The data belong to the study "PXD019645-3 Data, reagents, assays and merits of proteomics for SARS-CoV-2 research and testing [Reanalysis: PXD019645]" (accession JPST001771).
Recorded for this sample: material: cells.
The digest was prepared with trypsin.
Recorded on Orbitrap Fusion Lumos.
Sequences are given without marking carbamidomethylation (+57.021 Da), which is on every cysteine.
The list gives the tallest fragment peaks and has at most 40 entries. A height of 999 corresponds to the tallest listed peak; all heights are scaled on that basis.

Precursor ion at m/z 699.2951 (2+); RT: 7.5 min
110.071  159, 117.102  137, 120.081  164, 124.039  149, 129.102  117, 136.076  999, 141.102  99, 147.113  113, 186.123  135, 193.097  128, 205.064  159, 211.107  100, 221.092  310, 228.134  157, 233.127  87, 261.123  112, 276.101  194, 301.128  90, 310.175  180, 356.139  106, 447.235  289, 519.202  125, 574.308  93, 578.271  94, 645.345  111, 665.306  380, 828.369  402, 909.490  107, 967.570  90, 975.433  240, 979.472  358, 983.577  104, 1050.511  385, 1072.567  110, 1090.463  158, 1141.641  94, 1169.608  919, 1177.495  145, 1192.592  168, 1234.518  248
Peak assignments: y1 = 147.113; y2 = 310.175; y3 = 447.235; y4 = 578.271; y5 = 665.306; y6 = 828.369; y7 = 975.433; y8 = 1090.463; y9 = 1177.495; y10 = 1234.518; b2 = 221.092; y1-H2O = 129.102; a2 = 193.097; internal HY = 301.128; internal SMH = 356.139; internal YSMH = 519.202; immonium H = 110.071; immonium F = 120.081; immonium Y = 136.076
Hits:
* YGSDFYSMHYK 99%
PTMs: none
Chemical formula: C65H84N14O19S
Mass error: -0.1 ppm
Explained intensity: 53%
Bond coverage: 10 of 10
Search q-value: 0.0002
Observed mass: 1396.576 Da
Order taken from the database: none